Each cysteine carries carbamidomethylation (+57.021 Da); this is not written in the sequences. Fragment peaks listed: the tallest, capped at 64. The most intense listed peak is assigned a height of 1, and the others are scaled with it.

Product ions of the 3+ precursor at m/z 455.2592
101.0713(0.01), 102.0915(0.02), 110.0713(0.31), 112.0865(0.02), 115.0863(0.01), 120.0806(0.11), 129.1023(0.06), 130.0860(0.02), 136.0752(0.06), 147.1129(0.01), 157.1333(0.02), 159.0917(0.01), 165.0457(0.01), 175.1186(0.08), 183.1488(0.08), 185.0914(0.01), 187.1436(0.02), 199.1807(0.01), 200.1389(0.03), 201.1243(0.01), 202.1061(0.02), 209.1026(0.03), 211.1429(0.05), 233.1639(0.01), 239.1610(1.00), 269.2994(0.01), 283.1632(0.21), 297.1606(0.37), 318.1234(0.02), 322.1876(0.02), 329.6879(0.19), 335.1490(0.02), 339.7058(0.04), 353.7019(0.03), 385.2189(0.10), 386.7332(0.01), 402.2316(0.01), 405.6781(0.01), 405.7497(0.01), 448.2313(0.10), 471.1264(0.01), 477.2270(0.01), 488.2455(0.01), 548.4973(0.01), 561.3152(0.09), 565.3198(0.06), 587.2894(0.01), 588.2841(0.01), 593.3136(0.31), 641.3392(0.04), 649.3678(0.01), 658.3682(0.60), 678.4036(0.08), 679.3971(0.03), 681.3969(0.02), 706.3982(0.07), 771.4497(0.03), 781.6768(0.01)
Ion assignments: imm(H) = 110.0713, imm(R-17) = 112.0865, y1 = 175.1186, internal-LP-28 = 183.1488, internal-AH = 209.1026, internal-LP = 211.1429, b5^2 = 297.1606, y2-17 = 318.1234, internal-AHL = 322.1876, y5^2 = 329.6879, y2 = 335.1490, b6^2 = 353.7019, b3 = 385.2189, b7^2 = 402.2316, y3 = 448.2313, y4 = 561.3152, a5 = 565.3198, b5 = 593.3136, y5-17 = 641.3392, y5 = 658.3682, a6 = 678.4036, a6 isotope = 679.3971, b6 = 706.3982, y6 = 771.4497
Putative IDs:
- RLDAHLPLLCR (99%)
Formula: C59H102N20O15S; Protein match: BLOC-2 complex member HPS6 (HPS6, Q86YV9); Protein positions: 683-693; Organism: Homo sapiens; Precursor neutral mass: 1362.756 Da; Order not shown by the fragments: R1-D3, A4-H5

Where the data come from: Sample species: Homo sapiens. MS instrument: Q Exactive.